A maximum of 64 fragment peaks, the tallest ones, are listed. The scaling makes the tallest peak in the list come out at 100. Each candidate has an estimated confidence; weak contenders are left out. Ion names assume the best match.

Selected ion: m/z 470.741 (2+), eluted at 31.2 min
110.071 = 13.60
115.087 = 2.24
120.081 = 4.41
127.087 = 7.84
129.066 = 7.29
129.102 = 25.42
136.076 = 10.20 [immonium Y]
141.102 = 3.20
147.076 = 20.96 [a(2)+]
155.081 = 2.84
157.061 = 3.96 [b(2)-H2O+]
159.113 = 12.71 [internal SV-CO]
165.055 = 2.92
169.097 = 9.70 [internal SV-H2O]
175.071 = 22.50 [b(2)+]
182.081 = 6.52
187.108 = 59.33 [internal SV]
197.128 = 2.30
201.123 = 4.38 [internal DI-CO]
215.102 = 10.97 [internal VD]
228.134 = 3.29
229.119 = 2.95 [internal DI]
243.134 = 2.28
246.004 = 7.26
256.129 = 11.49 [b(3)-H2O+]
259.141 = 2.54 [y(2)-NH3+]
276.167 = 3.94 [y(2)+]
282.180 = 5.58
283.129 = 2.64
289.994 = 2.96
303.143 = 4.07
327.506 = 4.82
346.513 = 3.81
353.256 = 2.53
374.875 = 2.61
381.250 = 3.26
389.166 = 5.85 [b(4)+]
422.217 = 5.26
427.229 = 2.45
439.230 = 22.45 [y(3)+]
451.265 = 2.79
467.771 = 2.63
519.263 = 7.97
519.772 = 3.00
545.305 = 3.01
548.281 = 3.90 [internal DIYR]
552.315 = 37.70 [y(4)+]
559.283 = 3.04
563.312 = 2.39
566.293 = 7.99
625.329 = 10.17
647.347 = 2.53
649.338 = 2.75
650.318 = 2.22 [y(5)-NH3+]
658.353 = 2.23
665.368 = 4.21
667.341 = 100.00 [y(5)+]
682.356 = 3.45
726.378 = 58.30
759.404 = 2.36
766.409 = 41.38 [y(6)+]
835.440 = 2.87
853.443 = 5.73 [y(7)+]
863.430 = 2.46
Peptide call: SSVDIYRT (0.99)
Formula: C40H65N11O15 | Theoretical neutral mass: 939.4662 Da | Bond coverage: 6 of 7 | Protein match: Protein MEMO1 (MEMO1, Q9Y316) | Residues: 91-98 | Species: Homo sapiens | Precursor neutral mass: 939.467 Da

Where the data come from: The study covers Escherichia coli and Homo sapiens. Recorded for this sample: strain: A549; material: cells. The spectra come from peptides that were not subjected to protease digestion. Which instrument and fragmentation? Orbitrap Exploris 480 and HCD.